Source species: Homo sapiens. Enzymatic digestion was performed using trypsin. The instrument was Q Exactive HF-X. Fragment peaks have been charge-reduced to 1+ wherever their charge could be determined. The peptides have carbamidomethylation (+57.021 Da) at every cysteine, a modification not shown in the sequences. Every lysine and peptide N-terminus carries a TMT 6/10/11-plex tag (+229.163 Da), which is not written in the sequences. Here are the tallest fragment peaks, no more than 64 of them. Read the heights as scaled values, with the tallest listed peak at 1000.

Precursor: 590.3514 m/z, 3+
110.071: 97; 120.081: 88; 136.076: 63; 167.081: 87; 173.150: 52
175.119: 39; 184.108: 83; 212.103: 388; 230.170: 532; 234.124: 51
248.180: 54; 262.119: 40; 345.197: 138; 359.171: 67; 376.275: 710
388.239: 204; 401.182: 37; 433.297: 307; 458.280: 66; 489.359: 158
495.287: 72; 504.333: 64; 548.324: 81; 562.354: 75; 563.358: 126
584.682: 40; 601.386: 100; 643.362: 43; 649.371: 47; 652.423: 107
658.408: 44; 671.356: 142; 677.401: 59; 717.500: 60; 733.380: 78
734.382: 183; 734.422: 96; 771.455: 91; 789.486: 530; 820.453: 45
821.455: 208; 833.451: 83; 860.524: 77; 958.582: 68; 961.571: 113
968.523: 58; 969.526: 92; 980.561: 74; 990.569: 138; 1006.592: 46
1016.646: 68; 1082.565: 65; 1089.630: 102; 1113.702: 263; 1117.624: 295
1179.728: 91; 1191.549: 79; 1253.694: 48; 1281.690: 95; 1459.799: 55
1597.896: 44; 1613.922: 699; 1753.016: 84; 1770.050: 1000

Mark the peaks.
136.076 -> immonium Y; 230.170 -> intact tag; 376.275 -> y1; 489.359 -> y2; 495.287 -> b5++; 584.682 -> prec-NH3+++; 652.423 -> y3; 789.486 -> b3; 860.524 -> b4; 980.561 -> y6; 1089.630 -> a6; 1117.624 -> b6

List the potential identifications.
KSDAEQYLK [very strong, 99%]